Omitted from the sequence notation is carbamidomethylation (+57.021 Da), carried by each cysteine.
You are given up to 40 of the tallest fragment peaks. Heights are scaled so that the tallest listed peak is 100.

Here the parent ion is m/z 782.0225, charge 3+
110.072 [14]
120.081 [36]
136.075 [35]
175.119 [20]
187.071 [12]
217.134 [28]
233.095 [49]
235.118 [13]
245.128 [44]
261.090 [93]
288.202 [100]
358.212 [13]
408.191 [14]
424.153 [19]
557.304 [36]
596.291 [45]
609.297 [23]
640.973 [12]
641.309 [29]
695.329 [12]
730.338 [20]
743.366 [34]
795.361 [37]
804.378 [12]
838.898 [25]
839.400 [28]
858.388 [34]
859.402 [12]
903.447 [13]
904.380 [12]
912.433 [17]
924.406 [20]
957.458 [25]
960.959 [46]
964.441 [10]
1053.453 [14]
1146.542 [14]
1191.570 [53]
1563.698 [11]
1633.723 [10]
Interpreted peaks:
110.072,immonium H
120.081,immonium F
136.075,immonium Y
175.119,y1
187.071,internal GE
217.134,internal PF-CO
233.095,a2
235.118,internal PH
245.128,internal PF
261.090,b2
288.202,y2
358.212,internal PFI
408.191,internal YPF
424.153,b3
557.304,y5
596.291,y11++
640.973,y18+++
695.329,y19+++
743.366,y7
838.898,y16++
839.400,y16++ isotope
858.388,y8
912.433,y17++
957.458,y9
960.959,y18++
1191.570,y11
1563.698,y15
Proposed peptides:
  MEYPFIGEGEPHVDGEPGDLR 99%
Formula: C103H150N26O35S
Calculated mass: 2343.0478 Da
Mass error: -0.9 ppm
Matched intensity: 79%
Source protein: DnaJ homolog subfamily B member 11 (DNAJB11, Q9UBS4)
Location: 220-240
Measured neutral mass: 2343.046 Da
Order not fixed by the main ion series: M1-E2, G7-E10, P11-H12, G15-E16, P17-D19

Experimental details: Sample origin: Homo sapiens. Fragmented by HCD.